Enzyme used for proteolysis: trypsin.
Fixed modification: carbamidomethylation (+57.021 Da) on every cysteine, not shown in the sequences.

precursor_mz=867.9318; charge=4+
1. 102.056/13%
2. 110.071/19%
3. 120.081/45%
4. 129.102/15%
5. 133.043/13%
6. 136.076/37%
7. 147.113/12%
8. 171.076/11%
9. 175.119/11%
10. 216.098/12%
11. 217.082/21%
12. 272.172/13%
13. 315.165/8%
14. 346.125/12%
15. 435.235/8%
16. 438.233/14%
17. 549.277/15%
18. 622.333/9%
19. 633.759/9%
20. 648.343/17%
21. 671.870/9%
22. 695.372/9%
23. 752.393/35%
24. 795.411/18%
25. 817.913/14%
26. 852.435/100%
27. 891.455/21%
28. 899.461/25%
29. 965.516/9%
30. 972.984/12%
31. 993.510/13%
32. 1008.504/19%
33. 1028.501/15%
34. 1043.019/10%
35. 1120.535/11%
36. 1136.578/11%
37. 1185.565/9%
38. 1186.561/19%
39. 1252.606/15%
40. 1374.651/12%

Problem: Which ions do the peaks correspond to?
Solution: [(175.119, "y(1)+"), (272.172, "y(2)+"), (435.235, "y(3)+"), (549.277, "y(4)+"), (648.343, "y(5)+"), (795.411, "y(6)+"), (852.435, "y(7)+"), (965.516, "y(8)+"), (1136.578, "y(10)+"), (993.510, "b(8)+"), (622.333, "b(10)++"), (671.870, "b(11)++"), (817.913, "b(13)++"), (891.455, "b(14)++"), (972.984, "b(15)++"), (1008.504, "b(16)++"), (1252.606, "b(21)++"), (1043.019, "b(17)-H2O++"), (1186.561, "b(20)-H2O++"), (102.056, "a(1)+"), (110.071, "H immonium"), (120.081, "F immonium"), (136.076, "Y immonium")]

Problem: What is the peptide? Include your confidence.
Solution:
1) EFIKRFGDIHVYEFYASTEGNIGFVNYPR	confident, 99%

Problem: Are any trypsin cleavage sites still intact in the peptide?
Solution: Missed after K4 and R5; count 2.

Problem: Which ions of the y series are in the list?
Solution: y1, y2, y3, y4, y5, y6, y7, y8 and y10.

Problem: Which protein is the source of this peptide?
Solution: Long-chain fatty acid transport protein 2 (Slc27a2, O35488), residues 348 to 376.